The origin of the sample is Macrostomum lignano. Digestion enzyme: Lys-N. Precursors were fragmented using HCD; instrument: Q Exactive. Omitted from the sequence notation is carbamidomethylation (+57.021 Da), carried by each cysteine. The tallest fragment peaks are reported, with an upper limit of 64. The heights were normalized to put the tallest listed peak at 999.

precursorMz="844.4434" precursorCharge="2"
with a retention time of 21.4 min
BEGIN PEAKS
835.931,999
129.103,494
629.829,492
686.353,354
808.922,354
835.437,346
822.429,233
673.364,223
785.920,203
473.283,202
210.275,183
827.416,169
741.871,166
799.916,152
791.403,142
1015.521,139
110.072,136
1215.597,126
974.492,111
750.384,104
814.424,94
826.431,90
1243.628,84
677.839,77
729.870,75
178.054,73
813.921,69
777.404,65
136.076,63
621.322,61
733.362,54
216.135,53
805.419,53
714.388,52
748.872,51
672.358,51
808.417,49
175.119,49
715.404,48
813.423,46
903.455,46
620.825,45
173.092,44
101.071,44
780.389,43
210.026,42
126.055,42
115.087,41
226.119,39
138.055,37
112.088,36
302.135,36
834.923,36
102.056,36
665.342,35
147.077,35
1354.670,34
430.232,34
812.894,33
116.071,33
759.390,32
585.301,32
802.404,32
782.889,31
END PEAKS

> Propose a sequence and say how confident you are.
1) KTAEQRATEAERQVA [near certain, 99%]

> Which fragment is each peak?
101.07,imm(Q)
102.06,imm(E)
112.09,imm(R-NH3)
173.09,internal TA
302.14,internal TAE
430.23,b4
473.28,y4
585.30,y5-NH3
620.83,y11-H2O 2+
621.32,y11-NH3 2+
629.83,y11 2+
673.36,y6
677.84,b12-NH3 2+
686.35,b12 2+
714.39,b6
729.87,y13 2+
741.87,b13-NH3 2+
750.38,b13 2+
780.39,y14 2+
791.40,b14-NH3 2+
799.92,b14 2+
802.40,y7
835.44,parent-H2O 2+
835.93,parent-NH3 2+
903.46,y8
974.49,y9
1015.52,b9
1215.60,b11
1354.67,b12-NH3

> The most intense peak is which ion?
Identity of m/z 835.931: parent-NH3 2+ - the whole peptide after loss of ammonia.

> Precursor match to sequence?
The m/z calculates to 844.4397, so the error is +4.3 ppm.